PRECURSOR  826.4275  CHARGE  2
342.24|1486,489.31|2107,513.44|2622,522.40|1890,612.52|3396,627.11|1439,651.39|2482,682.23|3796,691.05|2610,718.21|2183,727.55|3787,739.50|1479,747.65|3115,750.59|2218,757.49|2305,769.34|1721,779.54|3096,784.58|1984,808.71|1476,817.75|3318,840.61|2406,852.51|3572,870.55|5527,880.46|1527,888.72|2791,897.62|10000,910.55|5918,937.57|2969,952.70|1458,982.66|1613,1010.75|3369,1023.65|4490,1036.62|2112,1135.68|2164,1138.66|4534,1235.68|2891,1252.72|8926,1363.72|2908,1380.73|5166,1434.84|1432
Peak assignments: 522.40 y4; 651.39 y5; 779.54 y6; 910.55 y7; 1023.65 y8; 1138.66 y9; 1252.72 y10; 627.11 y10^2; 1380.73 y11; 691.05 y11^2; 747.65 y12^2; 739.50 b13^2; 342.24 y3-17; 1235.68 y10-17; 1363.72 y11-17; 817.75 p-18^2
Leading candidate: GTIQNDIMKEYIAR (confidence 99%)
Chemical formula: C71H118N20O23S
Matched intensity: 45%
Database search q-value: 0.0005
Order not shown by the fragments: G1-T2, Y11-A13

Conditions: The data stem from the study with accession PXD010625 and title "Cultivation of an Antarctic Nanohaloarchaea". Digestion was done with trypsin. Instrument used: Orbitrap Fusion Lumos. MS2 resolution: low (0.5 m/z tolerance).